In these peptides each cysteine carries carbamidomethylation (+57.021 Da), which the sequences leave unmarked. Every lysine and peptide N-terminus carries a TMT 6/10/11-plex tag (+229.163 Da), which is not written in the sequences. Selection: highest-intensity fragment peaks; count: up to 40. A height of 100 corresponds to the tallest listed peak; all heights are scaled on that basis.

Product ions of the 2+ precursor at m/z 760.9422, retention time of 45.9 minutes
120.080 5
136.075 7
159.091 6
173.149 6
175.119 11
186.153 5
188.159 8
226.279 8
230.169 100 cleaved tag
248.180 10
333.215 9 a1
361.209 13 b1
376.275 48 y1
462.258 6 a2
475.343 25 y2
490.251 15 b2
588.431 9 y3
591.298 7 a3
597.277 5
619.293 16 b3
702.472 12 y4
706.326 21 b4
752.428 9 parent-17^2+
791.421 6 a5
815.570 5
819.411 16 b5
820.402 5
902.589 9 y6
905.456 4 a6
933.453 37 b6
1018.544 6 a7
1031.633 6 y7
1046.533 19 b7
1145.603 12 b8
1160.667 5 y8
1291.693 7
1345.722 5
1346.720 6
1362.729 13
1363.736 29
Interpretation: MEESLNIVK
Confidence: 99%
PTMs: only the fixed ones
Calculated mass: 1519.8686 Da
Explained intensity: 74%
Backbone bonds with an ion: 8 of 8
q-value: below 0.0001
Taxon: Homo sapiens
Neutral mass: 1519.870 Da

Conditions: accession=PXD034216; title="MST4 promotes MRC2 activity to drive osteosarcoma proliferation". The sample material stems from Homo sapiens. Experimental condition: strain: SaOS-2; material: osteosarcoma cells; tmt mix: MST4 overexpression and empty vector control, three replicates each. Protease for the digest: trypsin. Spectra from Orbitrap Fusion, fragmentation method HCD.